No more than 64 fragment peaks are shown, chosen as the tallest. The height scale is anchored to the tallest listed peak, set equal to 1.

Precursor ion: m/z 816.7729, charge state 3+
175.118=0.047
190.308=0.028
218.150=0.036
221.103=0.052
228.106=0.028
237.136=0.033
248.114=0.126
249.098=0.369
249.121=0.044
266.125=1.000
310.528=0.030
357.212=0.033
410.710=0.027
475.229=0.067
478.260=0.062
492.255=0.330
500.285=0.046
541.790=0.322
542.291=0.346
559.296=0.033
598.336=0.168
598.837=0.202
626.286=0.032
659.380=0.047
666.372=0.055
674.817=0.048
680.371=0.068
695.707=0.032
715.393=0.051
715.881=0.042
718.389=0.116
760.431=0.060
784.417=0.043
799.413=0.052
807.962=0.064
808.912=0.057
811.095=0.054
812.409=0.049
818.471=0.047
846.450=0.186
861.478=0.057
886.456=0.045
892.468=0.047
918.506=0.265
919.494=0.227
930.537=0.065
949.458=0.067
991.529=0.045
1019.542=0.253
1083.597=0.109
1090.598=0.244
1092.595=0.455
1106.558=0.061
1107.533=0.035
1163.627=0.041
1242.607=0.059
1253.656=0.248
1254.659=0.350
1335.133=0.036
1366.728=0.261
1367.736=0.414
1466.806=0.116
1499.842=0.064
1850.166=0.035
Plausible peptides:
1) HQPLLEQHVLYATGTTGNLISR, probability 0.99
Modifications: none
Chemical formula: C108H174N32O33
Precursor mass error: +1.9 ppm
Bonds covered: 13 of 21
Protein: Methylglyoxal synthase (mgsA, P0A732)
Organism: Escherichia coli
Measured neutral mass: 2447.297 Da
Order taken from the database: H1-Q2, P3-E6, G17-S21
Labelled peaks:
175.118=0.047 y1+
190.308=0.028 ?
218.150=0.036 ?
221.103=0.052 ?
228.106=0.028 ?
237.136=0.033 internal-HV
248.114=0.126 b2-H2O+
249.098=0.369 b2-NH3+
249.121=0.044 ?
266.125=1.000 b2+
310.528=0.030 ?
357.212=0.033 ?
410.710=0.027 ?
475.229=0.067 ?
478.260=0.062 ?
492.255=0.330 b8++
500.285=0.046 ?
541.790=0.322 b9++
542.291=0.346 b9++ 13C
559.296=0.033 ?
598.336=0.168 b10++
598.837=0.202 b10++ 13C
626.286=0.032 ?
659.380=0.047 y6+
666.372=0.055 ?
674.817=0.048 ?
680.371=0.068 ?
695.707=0.032 ?
715.393=0.051 b12++
715.881=0.042 ?
718.389=0.116 b6+
760.431=0.060 y7+
784.417=0.043 ?
799.413=0.052 ?
807.962=0.064 ?
808.912=0.057 ?
811.095=0.054 parent-NH3+++
812.409=0.049 ?
818.471=0.047 ?
846.450=0.186 b7+
861.478=0.057 y8+
886.456=0.045 b16-H2O++
892.468=0.047 ?
918.506=0.265 y9+
919.494=0.227 ?
930.537=0.065 ?
949.458=0.067 ?
991.529=0.045 ?
1019.542=0.253 y10+
1083.597=0.109 y20-NH3++
1090.598=0.244 y11+
1092.595=0.455 ?
1106.558=0.061 ?
1107.533=0.035 ?
1163.627=0.041 ?
1242.607=0.059 ?
1253.656=0.248 y12+
1254.659=0.350 y12+ 13C
1335.133=0.036 ?
1366.728=0.261 y13+
1367.736=0.414 y13+ 13C
1466.806=0.116 ?
1499.842=0.064 ?
1850.166=0.035 ?

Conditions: Sample species: Escherichia coli. Benchmark for protein-based stable isotope probing (Protein-SIP) algorithms. Escherichia coli was grown to near-complete labeling on M9 glucose in which 1% or 10% of the glucose was single-carbon (13C2) or fully labeled (13C1-6) 13C glucose, in triplicate cultures. Labeled cells were then mixed with unlabeled cells at fixed ratios (50% to 99% unlabeled) to test quantification of partial labeling. Experimental condition: strain: K-12; material: cell pellet; medium: M9 minimal medium with glucose. Protein cleavage by trypsin. How were the spectra acquired? On Q Exactive Plus, using HCD.